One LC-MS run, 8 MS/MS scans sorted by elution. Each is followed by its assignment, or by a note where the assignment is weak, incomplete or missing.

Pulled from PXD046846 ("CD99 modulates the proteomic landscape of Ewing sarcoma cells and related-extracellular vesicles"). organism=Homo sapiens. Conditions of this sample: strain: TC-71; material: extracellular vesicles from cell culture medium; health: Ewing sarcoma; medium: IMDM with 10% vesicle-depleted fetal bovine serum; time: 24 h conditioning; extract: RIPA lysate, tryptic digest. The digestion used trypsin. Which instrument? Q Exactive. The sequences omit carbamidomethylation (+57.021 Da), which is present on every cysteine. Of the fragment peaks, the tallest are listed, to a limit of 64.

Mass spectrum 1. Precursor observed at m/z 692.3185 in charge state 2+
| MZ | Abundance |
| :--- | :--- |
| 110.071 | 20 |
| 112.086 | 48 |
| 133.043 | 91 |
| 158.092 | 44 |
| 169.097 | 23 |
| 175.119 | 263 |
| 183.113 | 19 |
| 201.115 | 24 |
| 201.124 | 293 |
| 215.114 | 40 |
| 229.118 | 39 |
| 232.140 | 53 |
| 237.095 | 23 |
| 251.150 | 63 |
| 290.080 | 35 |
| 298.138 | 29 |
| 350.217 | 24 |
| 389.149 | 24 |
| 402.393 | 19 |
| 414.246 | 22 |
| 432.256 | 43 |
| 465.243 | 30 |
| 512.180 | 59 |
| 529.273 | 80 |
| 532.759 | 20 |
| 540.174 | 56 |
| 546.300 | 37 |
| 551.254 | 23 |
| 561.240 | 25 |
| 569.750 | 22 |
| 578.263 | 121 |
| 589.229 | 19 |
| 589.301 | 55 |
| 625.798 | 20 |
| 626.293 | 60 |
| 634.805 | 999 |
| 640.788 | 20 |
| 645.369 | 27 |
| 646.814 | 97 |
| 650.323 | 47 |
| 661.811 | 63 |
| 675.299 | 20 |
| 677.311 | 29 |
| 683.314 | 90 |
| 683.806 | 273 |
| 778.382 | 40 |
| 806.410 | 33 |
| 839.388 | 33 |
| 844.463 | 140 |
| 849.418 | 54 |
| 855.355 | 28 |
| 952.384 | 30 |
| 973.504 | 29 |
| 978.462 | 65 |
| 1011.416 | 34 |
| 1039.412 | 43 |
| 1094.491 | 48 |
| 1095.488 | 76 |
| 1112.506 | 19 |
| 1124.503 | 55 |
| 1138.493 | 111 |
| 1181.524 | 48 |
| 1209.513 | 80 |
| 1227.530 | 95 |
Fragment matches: 175.119 = y1 +R; 232.140 = y2 +G; 432.256 = y4 +SL; 546.300 = y5 +N; 645.369 = y6 +V; 844.463 = y8 +AQ; 578.263 = y10(2+) +CE(na); 634.805 = y11(2+) +I; 229.118 = b2 +DI; 389.149 = b3 +C; 540.174 = b4 +E(na); 952.384 = b8; 1039.412 = b9 +S; 1209.513 = b11 +LG; 158.092 = y1-17; 215.114 = y2-17; 414.246 = y4-18; 529.273 = y5-17; 978.462 = y9-17; 1138.493 = y10-17; 569.750 = y10-17(2+); 625.798 = y11-18(2+); 626.293 = y11-17(2+); 201.124 = a2; 512.180 = a4; 1011.416 = a9; 1181.524 = a11; 683.314 = precursor-18(2+); 683.806 = precursor-17(2+); 112.086 = R-17 immonium; 133.043 = C(cam) immonium
Proposed sequence: DICEAQVNSLGR + a sodium ion in place of a proton (+21.982 Da) (site open), probability 0.90
Neutral mass: 1382.622 Da

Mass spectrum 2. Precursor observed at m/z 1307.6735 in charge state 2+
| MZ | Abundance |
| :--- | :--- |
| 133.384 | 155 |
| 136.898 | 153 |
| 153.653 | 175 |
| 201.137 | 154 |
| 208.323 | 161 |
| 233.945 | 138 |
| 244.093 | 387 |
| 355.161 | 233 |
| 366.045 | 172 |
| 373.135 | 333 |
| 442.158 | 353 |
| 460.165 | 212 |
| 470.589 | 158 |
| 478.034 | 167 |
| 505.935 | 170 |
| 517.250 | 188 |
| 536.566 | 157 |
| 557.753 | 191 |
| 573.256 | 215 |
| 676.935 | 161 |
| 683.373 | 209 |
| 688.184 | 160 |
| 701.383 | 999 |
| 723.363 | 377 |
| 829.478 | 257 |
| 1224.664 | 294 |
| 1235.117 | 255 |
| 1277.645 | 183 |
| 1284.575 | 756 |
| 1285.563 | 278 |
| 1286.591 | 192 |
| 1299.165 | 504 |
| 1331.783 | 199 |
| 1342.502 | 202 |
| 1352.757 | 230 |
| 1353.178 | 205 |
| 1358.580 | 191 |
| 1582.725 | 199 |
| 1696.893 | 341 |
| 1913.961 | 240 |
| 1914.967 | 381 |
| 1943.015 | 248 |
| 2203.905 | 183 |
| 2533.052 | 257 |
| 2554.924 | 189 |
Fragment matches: 701.383 = y6; 829.478 = y7 +K; 1696.893 = y14; 1943.015 = y16 +FV; 244.093 = b2 +NE; 373.135 = b3 +E; 460.165 = b4 +S; 573.256 = b5 +L; 1284.575 = b11; 1913.961 = b16; 683.373 = y6-18; 442.158 = b4-18; 1299.165 = precursor-17(2+); 355.161 = int(PEQ); 1914.967 = b16 13C
Proposed sequence: NEESLVFVQTDKPIYKPEQTVK, carrying a sodium ion in place of a proton (+21.982 Da) at an undetermined site, probability 0.40 / none of these, probability 0.60
Neutral mass: 2613.332 Da

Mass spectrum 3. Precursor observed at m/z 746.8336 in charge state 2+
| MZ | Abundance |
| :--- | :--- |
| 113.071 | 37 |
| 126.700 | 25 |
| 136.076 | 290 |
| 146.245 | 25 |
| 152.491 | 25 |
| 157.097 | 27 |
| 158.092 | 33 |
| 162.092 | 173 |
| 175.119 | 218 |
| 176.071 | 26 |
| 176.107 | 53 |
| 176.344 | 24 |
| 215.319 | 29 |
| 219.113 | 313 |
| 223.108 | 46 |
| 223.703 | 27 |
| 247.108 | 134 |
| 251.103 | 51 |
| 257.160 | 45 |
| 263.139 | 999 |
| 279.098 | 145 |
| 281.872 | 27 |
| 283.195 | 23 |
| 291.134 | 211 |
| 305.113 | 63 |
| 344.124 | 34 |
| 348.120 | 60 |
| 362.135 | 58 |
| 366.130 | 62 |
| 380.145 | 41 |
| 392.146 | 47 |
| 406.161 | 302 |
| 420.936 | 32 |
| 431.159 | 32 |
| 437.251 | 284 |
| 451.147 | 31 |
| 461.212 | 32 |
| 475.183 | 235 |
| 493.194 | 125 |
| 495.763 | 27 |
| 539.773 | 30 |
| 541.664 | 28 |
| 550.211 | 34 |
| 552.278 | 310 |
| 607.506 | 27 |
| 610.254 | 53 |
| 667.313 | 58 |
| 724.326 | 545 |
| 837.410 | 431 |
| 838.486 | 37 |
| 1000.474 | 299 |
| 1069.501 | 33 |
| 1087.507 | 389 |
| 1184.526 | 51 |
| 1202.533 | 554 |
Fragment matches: 175.119 = y1 +R; 437.251 = y3 +YV; 552.278 = y4 +D; 724.326 = y6 +GD; 837.410 = y7 +L; 1000.474 = y8 +Y; 1087.507 = y9 +S; 1202.533 = y10 +D; 291.134 = b2 +(+26)-TY; 406.161 = b3 +D; 493.194 = b4 +S; 158.092 = y1-17; 257.160 = y2-17; 1069.501 = y9-18; 1184.526 = y10-18; 475.183 = b4-18; 263.139 = a2; 223.108 = int(SY-28); 251.103 = int(SY); 279.098 = int(YD); 348.120 = int(YDS-18); 366.130 = int(YDS); 451.147 = int(GDDY); 136.076 = Y immonium
Proposed sequence: (+26)-TYDSYLGDDYVR, probability 0.80 / none of these, probability 0.20
Neutral mass: 1491.653 Da

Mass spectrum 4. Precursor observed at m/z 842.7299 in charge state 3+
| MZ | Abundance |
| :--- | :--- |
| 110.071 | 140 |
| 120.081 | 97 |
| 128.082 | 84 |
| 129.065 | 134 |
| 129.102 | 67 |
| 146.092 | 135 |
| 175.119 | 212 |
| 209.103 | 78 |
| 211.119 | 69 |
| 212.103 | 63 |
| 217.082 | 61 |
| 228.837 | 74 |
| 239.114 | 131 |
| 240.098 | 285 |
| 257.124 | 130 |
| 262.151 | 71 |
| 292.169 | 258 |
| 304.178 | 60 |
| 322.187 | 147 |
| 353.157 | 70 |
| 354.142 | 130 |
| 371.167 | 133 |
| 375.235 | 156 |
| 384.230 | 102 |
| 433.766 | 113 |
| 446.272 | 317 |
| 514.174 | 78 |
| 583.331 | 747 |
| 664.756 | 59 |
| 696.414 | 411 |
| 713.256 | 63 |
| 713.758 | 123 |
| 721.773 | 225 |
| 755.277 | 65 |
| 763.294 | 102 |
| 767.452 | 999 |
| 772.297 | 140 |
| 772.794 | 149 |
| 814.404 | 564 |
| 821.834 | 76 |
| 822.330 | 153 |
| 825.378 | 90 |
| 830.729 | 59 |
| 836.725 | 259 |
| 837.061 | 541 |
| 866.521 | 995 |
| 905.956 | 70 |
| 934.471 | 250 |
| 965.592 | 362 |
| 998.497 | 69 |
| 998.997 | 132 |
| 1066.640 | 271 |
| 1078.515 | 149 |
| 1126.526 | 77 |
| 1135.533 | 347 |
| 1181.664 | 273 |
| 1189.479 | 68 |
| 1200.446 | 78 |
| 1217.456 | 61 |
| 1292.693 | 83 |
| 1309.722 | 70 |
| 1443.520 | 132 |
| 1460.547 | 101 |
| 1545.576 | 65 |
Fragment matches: none
Proposed sequence: no confident match
Neutral mass: 2525.168 Da

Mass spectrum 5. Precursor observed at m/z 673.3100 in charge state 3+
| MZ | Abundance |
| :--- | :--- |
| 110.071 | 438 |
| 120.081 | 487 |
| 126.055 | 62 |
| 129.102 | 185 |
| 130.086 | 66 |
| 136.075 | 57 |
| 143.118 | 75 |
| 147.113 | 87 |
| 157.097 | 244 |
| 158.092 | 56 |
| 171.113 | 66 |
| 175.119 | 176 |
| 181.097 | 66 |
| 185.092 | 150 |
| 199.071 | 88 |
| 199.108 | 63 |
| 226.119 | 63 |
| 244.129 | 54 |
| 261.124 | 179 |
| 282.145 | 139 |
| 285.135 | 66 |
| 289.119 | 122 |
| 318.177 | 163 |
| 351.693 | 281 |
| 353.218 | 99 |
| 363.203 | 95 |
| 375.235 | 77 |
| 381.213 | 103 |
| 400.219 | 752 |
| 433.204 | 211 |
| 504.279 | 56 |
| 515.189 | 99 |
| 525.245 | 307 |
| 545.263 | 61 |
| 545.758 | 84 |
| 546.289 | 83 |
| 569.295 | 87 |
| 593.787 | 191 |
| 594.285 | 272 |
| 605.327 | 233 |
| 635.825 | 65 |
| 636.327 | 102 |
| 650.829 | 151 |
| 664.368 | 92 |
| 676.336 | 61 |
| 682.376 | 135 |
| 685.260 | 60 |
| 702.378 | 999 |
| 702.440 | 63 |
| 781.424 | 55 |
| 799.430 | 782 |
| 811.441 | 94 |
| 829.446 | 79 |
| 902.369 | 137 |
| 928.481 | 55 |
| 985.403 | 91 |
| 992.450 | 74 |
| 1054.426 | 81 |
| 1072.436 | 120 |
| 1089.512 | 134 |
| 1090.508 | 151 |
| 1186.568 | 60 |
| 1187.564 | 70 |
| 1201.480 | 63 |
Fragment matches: 175.119 = y1 +R; 375.235 = y3 +TV; 504.279 = y4 +E; 605.327 = y5 +T; 702.378 = y6 +P; 351.693 = y6(2+); 799.430 = y7 +P; 400.219 = y7(2+); 928.481 = y8 +E; 289.119 = b2 +(+26)-DF; 525.245 = b4 +VH; 902.369 = b7 +FDD; 158.092 = y1-17; 244.129 = y4-17(2+); 781.424 = y7-18; 985.403 = b8-18; 1072.436 = b9-18; 1201.480 = b10-18; 261.124 = a2; 171.113 = int(PT-28); 181.097 = int(PT-18); 199.108 = int(PT); 285.135 = int(HF); 515.189 = int(HFDD); 110.071 = H immonium; 120.081 = F immonium
Proposed sequence: (+26)-DFVHFDDTSEPPTETVR, probability 0.85 / none of these, probability 0.15
Monoisotopic mass: 2016.9065 Da
Neutral mass: 2016.908 Da

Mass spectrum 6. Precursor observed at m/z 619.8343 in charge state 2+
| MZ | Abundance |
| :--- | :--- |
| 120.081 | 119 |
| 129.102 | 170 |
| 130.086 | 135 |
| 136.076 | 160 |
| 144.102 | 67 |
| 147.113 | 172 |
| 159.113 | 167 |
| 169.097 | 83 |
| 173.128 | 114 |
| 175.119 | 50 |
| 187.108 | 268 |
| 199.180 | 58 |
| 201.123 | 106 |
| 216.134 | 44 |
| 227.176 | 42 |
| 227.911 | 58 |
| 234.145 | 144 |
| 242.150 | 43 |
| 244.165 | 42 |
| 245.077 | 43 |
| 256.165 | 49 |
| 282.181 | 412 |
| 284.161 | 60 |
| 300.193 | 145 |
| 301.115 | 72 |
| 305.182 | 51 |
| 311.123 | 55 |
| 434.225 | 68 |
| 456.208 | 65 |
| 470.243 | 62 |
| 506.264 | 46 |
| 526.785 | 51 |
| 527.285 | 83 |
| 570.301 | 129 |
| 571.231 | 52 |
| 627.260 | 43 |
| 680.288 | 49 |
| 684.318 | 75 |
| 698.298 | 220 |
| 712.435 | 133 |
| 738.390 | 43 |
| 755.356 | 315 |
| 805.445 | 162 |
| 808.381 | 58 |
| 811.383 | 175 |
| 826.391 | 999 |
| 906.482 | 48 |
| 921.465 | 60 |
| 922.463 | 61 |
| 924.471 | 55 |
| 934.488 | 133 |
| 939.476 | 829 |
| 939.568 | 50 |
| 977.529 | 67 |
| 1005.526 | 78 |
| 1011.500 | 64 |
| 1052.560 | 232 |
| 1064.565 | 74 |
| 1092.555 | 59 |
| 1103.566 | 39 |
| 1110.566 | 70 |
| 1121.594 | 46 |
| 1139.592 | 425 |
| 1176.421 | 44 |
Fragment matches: 147.113 = y1 +K; 234.145 = y2 +S; 305.182 = y3 +A; 434.225 = y4 +E; 571.231 = y5 +D(na); 684.318 = y6 +I; 755.356 = y7 +A; 826.391 = y8 +A; 939.476 = y9 +L; 470.243 = y9(2+); 1052.560 = y10 +I; 526.785 = y10(2+); 1139.592 = y11 +S; 570.301 = y11(2+); 187.108 = b2 +VS; 300.193 = b3 +I; 805.445 = b8; 934.488 = b9 +E; 1005.526 = b10 +A; 1092.555 = b11 +S; 129.102 = y1-18; 130.086 = y1-17; 216.134 = y2-18; 808.381 = y8-18; 921.465 = y9-18; 169.097 = b2-18; 282.181 = b3-18; 159.113 = a2; 977.529 = a10; 1064.565 = a11; 173.128 = int(SI-28); 199.180 = int(IL-28); 201.123 = int(SI); 227.176 = int(IL); 256.165 = int(LAA); 922.463 = y9-18 13C
Proposed sequence: VSILAAIDEASK, carrying a sodium ion in place of a proton (+21.982 Da) at an undetermined site, probability 0.90
Neutral mass: 1237.654 Da

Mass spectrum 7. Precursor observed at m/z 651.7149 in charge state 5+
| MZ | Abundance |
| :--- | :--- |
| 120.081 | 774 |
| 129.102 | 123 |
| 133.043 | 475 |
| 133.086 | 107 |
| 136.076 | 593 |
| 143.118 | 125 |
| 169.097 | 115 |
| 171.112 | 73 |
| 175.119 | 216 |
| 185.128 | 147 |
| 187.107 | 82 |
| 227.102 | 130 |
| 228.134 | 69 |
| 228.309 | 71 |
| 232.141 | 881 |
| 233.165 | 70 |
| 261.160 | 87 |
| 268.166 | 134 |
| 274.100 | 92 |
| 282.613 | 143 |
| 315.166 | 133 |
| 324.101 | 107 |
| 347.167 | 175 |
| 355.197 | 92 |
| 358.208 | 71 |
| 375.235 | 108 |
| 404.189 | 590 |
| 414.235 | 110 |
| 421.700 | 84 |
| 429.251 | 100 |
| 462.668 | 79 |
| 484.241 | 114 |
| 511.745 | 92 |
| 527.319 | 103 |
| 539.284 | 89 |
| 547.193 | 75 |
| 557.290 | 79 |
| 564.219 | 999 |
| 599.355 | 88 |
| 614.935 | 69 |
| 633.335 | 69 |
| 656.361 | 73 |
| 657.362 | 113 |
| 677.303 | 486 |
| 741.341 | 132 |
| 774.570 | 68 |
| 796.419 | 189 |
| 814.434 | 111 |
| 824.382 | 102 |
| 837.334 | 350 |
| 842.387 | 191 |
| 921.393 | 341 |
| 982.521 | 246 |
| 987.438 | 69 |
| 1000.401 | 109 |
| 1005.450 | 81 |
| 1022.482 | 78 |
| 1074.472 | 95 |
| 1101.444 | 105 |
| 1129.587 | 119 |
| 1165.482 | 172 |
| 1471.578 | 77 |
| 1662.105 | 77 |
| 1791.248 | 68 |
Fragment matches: 175.119 = y1 +R; 232.141 = y2 +G; 347.167 = y3 +N(deam); 404.189 = y4 +G; 564.219 = y5 +C; 282.613 = y5(2+); 677.303 = y6 +I; 837.334 = y7 +C; 1000.401 = y8 +Y; 1101.444 = y9 +T; 921.393 = y15(2+); 187.107 = b2 +VS; 414.235 = b4 +VQ; 527.319 = b5 +L; 656.361 = b6 +E; 814.434 = b8 +AS; 982.521 = b10 +PA; 1129.587 = b11 +F; 547.193 = y5-17; 274.100 = y5-17(2+); 169.097 = b2-18; 268.166 = b3-18; 796.419 = b8-18; 143.118 = int(AV-28); 171.112 = int(AV); 185.128 = int(LA); 227.102 = int(PE); 228.134 = int(VQ); 233.165 = int(FL-28); 261.160 = int(FL); 315.166 = int(SVQ); 324.101 = int(YC); 355.197 = int(PEK); 429.251 = int(PAFL); 484.241 = int(PEKE); 599.355 = int(PAFLAV); 741.341 = int(PEKEQE); 120.081 = F immonium; 133.043 = C(cam) immonium; 136.076 = Y immonium; 657.362 = b6 13C
Proposed sequence: VSVQLEASPAFLAVPEKEQETYCICGN(deam)GR picked at isotope +1, probability 0.90
Monoisotopic mass: 3252.5431 Da
Neutral mass: 3253.538 Da (M+1 peak)

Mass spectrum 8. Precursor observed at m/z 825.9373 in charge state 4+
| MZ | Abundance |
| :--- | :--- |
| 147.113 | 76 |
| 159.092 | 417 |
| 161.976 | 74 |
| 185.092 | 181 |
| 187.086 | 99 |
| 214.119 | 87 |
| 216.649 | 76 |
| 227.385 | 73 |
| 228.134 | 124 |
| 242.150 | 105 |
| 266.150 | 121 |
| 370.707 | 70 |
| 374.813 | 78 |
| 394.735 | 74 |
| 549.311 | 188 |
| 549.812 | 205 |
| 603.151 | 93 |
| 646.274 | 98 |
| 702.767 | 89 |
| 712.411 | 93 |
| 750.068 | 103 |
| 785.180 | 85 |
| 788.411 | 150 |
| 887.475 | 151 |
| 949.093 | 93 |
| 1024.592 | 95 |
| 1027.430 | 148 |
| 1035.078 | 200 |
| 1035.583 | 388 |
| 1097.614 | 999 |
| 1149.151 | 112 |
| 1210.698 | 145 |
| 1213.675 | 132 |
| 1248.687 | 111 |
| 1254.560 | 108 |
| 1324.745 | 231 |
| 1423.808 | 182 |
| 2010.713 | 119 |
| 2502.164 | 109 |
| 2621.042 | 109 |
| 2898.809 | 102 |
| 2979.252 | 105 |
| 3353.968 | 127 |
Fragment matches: 147.113 = y1 +K; 788.411 = y6; 887.475 = y7 +V; 1097.614 = y9 +PL; 549.311 = y9(2+); 1210.698 = y10 +L; 1324.745 = y11 +N; 1423.808 = y12 +V; 712.411 = y12(2+); 1248.687 = y22(2+); 1027.430 = b9; 1254.560 = b11 +VQ; 185.092 = int(PS); 214.119 = int(VN); 228.134 = int(VQ); 242.150 = int(LQ); 159.092 = W immonium; 549.812 = y9(2+) 13C
Proposed sequence: ETWTTSVAEVQPSVLQVVNLPLVERPVCK, carrying a sodium ion in place of a proton (+21.982 Da) at an undetermined site, probability 0.40 / none of these, probability 0.60
Neutral mass: 3299.720 Da